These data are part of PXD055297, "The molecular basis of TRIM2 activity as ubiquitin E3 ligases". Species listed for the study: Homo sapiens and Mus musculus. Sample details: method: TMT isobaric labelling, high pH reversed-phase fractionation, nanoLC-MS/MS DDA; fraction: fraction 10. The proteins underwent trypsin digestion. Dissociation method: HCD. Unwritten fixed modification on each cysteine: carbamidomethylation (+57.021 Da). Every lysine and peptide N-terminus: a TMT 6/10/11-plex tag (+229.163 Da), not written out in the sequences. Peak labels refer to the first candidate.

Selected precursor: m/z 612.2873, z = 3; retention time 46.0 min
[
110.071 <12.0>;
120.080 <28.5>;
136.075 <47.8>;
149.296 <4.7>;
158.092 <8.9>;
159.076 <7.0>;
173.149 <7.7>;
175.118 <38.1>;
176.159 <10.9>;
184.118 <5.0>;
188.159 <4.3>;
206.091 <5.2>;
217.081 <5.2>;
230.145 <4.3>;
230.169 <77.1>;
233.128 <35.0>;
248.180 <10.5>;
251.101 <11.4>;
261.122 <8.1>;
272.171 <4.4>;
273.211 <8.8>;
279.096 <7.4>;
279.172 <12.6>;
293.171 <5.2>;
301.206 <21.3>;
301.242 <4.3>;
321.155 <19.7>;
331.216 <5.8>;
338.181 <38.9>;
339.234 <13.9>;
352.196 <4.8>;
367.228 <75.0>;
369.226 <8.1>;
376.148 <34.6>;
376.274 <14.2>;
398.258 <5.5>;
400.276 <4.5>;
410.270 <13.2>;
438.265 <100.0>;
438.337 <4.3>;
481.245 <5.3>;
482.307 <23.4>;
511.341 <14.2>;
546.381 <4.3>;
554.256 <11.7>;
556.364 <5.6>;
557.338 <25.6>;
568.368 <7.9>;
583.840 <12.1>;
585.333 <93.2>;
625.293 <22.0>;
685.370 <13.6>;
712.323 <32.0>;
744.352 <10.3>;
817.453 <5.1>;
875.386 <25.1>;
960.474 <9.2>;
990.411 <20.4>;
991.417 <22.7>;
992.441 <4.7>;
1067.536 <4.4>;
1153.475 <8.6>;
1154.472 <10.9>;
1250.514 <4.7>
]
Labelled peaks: immonium H (110.07); immonium F (120.08); immonium Y (136.08); y1-NH3 (158.09); int(SA) (159.08); y1 (175.12); b1++ (184.12); int(SE) (217.08); tag ion (230.17); int(PY-CO) (233.13); int(YS) (251.10); int(PY) (261.12); int(YD) (279.10); b3++ (293.17); y2-NH3 (321.16); y2 (338.18); a1 (339.23); b1 (367.23); int(PYD) (376.15); a2 (410.27); b2 (438.27); y4 (554.26); a3 (557.34); b3 (585.33); y5 (625.29); y6 (712.32); y7 (875.39); b6 (960.47); y8 (990.41); y8 iso1 (991.42); y9 (1153.48); y9 iso1 (1154.47)
Plausible peptides: {"HAFPYDYSASEYR": "90%"}
Formula: C82[13C]4H116N19[15N]O25; Calculated mass: 1833.8525 Da; Precursor mass error: -6.8 ppm; Intensity explained: 77%; Bond coverage: 11 of 12; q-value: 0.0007; Peptide ends: one end was not made by the enzyme; Order not fixed by the main ion series: S10-E11